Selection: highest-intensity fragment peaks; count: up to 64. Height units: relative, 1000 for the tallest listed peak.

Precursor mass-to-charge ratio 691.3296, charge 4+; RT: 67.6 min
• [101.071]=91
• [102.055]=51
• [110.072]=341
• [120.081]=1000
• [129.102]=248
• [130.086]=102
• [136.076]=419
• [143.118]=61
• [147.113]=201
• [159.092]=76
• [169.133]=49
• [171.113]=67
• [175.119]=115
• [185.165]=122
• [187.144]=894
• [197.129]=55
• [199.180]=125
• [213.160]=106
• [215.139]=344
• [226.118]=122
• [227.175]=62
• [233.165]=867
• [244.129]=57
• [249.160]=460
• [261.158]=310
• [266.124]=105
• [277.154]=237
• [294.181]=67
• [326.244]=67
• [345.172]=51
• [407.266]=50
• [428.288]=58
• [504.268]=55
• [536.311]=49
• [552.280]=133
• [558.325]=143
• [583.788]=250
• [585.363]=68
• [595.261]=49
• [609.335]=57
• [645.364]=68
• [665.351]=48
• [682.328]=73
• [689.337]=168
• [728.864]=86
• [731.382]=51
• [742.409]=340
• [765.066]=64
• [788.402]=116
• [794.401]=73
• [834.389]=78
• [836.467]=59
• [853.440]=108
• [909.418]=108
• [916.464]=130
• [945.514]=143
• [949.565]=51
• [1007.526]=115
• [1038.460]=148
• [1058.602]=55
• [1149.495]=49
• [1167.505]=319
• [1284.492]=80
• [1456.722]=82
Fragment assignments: 147.113 is y1 +K, 558.325 is y5, 742.409 is y7 +PS, 1007.526 is y9 +HQ, 504.268 is y9^2, 609.335 is y11^2 +PL, 261.158 is b2 +FI, 129.102 is y1-18, 130.086 is y1-17, 244.129 is y2-17, 853.440 is y8-17, 233.165 is a2, 101.071 is Q immonium, 102.055 is E immonium, 110.072 is H immonium, 120.081 is F immonium, 159.092 is W immonium
Proposed peptide: FIVDGWHEMDAEN[+0.9840]PLHQPSPSLNK 60%; FIVDGWHEMDAENPLHQPSPSLNK at M+1 20%
Measured neutral mass: 2761.289 Da

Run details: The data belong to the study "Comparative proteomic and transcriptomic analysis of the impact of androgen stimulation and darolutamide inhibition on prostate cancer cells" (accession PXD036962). Organism: Homo sapiens. Conditions of this sample: strain: VCaP; material: prostate cancer cell line. The proteins underwent trypsin digestion. The measurements used Q Exactive Plus as the mass spectrometer and HCD for fragmentation.